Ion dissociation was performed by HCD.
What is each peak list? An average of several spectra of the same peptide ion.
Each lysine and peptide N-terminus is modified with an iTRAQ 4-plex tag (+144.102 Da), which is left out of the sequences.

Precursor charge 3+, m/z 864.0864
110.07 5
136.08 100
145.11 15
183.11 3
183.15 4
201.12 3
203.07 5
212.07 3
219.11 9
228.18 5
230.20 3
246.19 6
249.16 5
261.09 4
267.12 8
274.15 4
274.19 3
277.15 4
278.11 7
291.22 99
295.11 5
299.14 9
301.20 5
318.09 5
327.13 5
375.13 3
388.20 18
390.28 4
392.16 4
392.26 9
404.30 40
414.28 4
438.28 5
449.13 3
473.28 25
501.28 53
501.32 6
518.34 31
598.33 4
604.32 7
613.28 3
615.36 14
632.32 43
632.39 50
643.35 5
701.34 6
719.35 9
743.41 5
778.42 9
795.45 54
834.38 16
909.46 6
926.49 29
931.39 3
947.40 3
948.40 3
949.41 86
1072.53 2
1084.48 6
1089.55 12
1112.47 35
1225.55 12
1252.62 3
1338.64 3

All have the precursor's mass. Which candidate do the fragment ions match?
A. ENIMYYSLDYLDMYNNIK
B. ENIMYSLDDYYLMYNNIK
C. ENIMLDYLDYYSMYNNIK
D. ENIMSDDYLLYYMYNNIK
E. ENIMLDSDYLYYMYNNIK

Answer: D
Matched b and y ions by option: 10 for A, 11 for B, 10 for C, 18 for D and 14 for E.

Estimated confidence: 99%
Fragment matches: {"y1 +K": 291.22, "y2 +I": 404.30, "y3 +N": 518.34, "y4 +N": 632.39, "y5 +Y": 795.45, "y6 +M": 926.49, "y7 +Y": 1089.55, "y8 +Y": 1252.62, "b1 +E": 274.15, "b2 +N": 388.20, "b3 +I": 501.28, "b4 +M": 632.32, "b5 +S": 719.35, "b6 +D": 834.38, "b7 +D": 949.41, "b8 +Y": 1112.47, "b9 +L": 1225.55, "b10 +L": 1338.64, "y1-NH3": 274.19, "y3-NH3": 501.32, "y4-NH3": 615.36, "y5-NH3": 778.42, "y6-NH3": 909.46, "y7-NH3": 1072.53, "b5-H2O": 701.34, "b7-H2O": 931.39, "a3": 473.28, "a4": 604.32, "a8": 1084.48, "int. SD": 203.07, "int. YL-CO": 249.16, "int. YM-CO": 267.12, "int. YL": 277.15, "int. YN": 278.11, "int. YM": 295.11, "int. YY-CO": 299.14, "int. SDD": 318.09, "int. YY": 327.13, "int. YNN": 392.16, "int. MSDD": 449.13, "imm(Y)": 136.08, "intact tag": 145.11}